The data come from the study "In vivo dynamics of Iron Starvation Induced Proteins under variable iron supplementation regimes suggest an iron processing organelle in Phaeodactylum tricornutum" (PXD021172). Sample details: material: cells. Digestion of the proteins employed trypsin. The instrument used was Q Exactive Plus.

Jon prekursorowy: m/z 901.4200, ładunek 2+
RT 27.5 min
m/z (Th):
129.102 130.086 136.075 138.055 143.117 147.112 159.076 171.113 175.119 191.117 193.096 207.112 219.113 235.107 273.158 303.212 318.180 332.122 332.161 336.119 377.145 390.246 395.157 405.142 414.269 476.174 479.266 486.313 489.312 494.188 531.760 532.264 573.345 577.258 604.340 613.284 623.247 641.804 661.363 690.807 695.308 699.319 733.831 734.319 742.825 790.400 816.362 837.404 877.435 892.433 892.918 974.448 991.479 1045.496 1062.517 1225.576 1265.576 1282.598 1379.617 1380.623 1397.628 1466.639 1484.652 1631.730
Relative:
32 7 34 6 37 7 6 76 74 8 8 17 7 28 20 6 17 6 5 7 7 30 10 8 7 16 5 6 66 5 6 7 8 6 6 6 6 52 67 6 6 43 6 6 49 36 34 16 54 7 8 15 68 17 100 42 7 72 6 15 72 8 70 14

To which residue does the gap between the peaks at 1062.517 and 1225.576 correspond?
The peaks are 163.059 apart, matching tyrosine (Y) with residue mass 163.063.

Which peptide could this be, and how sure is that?
VAFSN(deam)GYANSEGDVSKR
P(correct): 99%
Other possibilities: none found

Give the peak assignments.
136.075 (immonium Y); 143.117 (a2); 171.113 (b2); 175.119 (y1); 191.117 (internal-AF-CO); 207.112 (internal-FS-CO); 219.113 (internal-AF); 235.107 (internal-FS); 303.212 (y2); 318.180 (b3); 336.119 (internal-N(deam)GY); 390.246 (y3); 489.312 (y4); 531.760 (y10++); 532.264 (y10++ iso1); 577.258 (b6); 604.340 (y5); 613.284 (y11++); 641.804 (y12++); 661.363 (y6); 690.807 (y13-NH3++); 699.319 (y13++); 733.831 (y14-H2O++); 734.319 (y14-NH3++); 742.825 (y14++); 790.400 (y7); 816.362 (y15++); 877.435 (y8); 892.918 (p-NH3++); 974.448 (y9-NH3); 991.479 (y9); 1045.496 (y10-NH3); 1062.517 (y10); 1225.576 (y11); 1265.576 (y12-NH3); 1282.598 (y12); 1379.617 (y13-H2O); 1397.628 (y13); 1466.639 (y14-H2O); 1484.652 (y14); 1631.730 (y15)

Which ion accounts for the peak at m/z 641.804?
At m/z 641.804 the ion is y12++, which denotes the last 12 residues (GYANSEGDVSKR), charge 2+.

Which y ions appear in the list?
y1, y2, y3, y4, y5, y6, y7, y8, y9, y10, y11, y12, y13, y14 and y15.

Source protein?
Glutathione transferase (PTTT1_LOCUS31207, A0A8J9SZB9), residues 136 to 152.

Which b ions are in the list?
b2, b3 and b6.